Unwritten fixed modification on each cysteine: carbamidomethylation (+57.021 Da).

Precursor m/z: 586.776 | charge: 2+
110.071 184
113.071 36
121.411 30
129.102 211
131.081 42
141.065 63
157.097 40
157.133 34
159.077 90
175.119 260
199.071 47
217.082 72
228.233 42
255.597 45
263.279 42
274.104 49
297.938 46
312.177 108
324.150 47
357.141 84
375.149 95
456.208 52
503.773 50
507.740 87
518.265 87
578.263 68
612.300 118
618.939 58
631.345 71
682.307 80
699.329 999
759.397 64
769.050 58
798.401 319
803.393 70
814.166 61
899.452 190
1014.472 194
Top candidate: GTDTVSNWHR
Estimated confidence: 0.99
Alternatives: none found
PTMs: none; Theoretical neutral mass: 1171.5370 Da; Matched intensity: 75%; Species: Homo sapiens
Labelled peaks: imm H = 110.071; a2+ = 131.081; b2-H2O+ = 141.065; b2+ = 159.077; y1+ = 175.119; int TD-H2O = 199.071; int TD = 217.082; b3+ = 274.104; y2+ = 312.177; b4-H2O+ = 357.141; b4+ = 375.149; b5-H2O+ = 456.208; y8++ = 507.740; p-NH3++ = 578.263; y4+ = 612.300; y5-NH3+ = 682.307; y5+ = 699.329; y6+ = 798.401; y7+ = 899.452; y8+ = 1014.472

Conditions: Sample from Homo sapiens. The protein sample was treated with trypsin for digestion. Peptide fragmentation: HCD.